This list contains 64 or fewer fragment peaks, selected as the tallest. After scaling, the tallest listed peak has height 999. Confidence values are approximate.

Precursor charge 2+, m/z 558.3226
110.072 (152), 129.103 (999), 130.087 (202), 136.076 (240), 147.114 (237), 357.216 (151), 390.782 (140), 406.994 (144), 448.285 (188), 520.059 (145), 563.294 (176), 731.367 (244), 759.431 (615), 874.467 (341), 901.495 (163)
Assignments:
y1 +K: 147.11
y4 +STL: 448.29
y5 +N[Deamidated]: 563.29
y7 +PV: 759.43
y8 +D: 874.47
b3 +KID: 357.22
y1-H2O: 129.10
y1-NH3: 130.09
First choice: KIDPVN[Deamidated]STLK (prob. 0.95)
PTMs: deamidation on N6 | Elemental formula: C49H86N12O17 | Monoisotopic mass: 1114.6234 Da | Precursor mass error: +6.5 ppm | Bond coverage: 5 of 9 | Protein: D-lactate dehydrogenase [cytochrome] 1, mitochondrial (DLD1, P32891) | Residues: 82-91 | Taxon: Saccharomyces cerevisiae | Neutral mass: 1114.631 Da

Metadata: The sample is from Saccharomyces cerevisiae. Recorded for this sample: material: mitochondria; genotype: wild type; method: Orbitrap Exploris 480, DDA positive mode. Proteins were subjected to digestion with trypsin. Fragmentation | HCD.